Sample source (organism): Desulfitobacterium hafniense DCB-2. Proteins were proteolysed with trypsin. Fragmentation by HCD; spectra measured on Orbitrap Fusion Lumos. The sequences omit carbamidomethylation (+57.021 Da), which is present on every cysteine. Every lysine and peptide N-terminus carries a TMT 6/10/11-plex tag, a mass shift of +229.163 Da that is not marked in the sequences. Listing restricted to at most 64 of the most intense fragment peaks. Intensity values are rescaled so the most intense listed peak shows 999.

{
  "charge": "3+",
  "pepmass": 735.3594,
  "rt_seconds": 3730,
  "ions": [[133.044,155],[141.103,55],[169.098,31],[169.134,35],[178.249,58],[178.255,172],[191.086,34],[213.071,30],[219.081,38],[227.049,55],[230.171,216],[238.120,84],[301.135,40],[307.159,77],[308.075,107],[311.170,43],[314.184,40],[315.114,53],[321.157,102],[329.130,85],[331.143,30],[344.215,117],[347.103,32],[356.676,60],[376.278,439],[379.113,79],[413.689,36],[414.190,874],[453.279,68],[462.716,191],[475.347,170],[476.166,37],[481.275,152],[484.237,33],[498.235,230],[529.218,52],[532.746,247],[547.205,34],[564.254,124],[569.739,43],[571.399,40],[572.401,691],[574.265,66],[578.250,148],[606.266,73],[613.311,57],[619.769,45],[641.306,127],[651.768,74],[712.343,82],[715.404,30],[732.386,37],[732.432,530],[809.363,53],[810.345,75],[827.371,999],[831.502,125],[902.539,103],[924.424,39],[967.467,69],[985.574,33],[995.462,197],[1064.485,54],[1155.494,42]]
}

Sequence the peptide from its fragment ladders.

Precursor m/z = 735.3594, charge = 3+, neutral mass = 2203.056 Da.

y ladder, starting at 19.018 for water plus a proton, read from the C-terminus:
y1 376.278: +357.260 = K(+229.16)
y2 475.347: +99.069 = V
y3 572.401: +97.054 = P
y4 732.432: +160.031 = C(+57.02)
y5 831.502: +99.070 = V
y6 902.539: +71.037 = A
Step from the final y ion to the whole peptide (MH+): 1301.52 = an unassigned stretch

The b series goes from the N-terminus, and its starting value is a proton (1.007):
b1 344.215: +343.208 = N with the terminal +229.16
b2 481.275: +137.060 = H
b3 641.306: +160.031 = C(+57.02)
b4 712.343: +71.037 = A
b5 827.371: +115.028 = D
b6 924.424: +97.053 = P
b7 995.462: +71.038 = A
b8 1155.494: +160.032 = C(+57.02)

b 1155.494 plus y 902.539 differs from the neutral mass plus two protons by 147.04 = M(+15.99)

The assignment is NHCADPACM(ox)AVCPVK, and calculation gives its mass as 2203.041 Da.

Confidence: 99%
Fragment ions: 376.28 [y1] | 475.35 [y2] | 572.40 [y3] | 732.43 [y4] | 831.50 [y5] | 902.54 [y6] | 344.22 [b1] | 481.28 [b2] | 641.31 [b3] | 321.16 [b3++] | 712.34 [b4] | 356.68 [b4++] | 827.37 [b5] | 414.19 [b5++] | 924.42 [b6] | 462.72 [b6++] | 995.46 [b7] | 498.24 [b7++] | 1155.49 [b8] | 578.25 [b8++] | 651.77 [b9++] | 715.40 [y4-NH3] | 985.57 [y7-CH4SO] | 809.36 [b5-H2O] | 810.35 [b5-NH3] | 569.74 [b8-NH3++] | 453.28 [a2] | 613.31 [a3] | 967.47 [a7] | 141.10 [int PA-CO] | 169.10 [int PA] | 191.09 [int M(ox)A-CO] | 219.08 [int M(ox)A] | 308.08 [int CM(ox)] | 329.13 [int PAC] | 331.14 [int AVC] | 347.10 [int CAD] | 379.11 [int ACM(ox)] | 476.17 [int PACM(ox)] | 547.21 [int PACM(ox)A] | 133.04 [immonium C(cam)] | 230.17 [cleaved tag]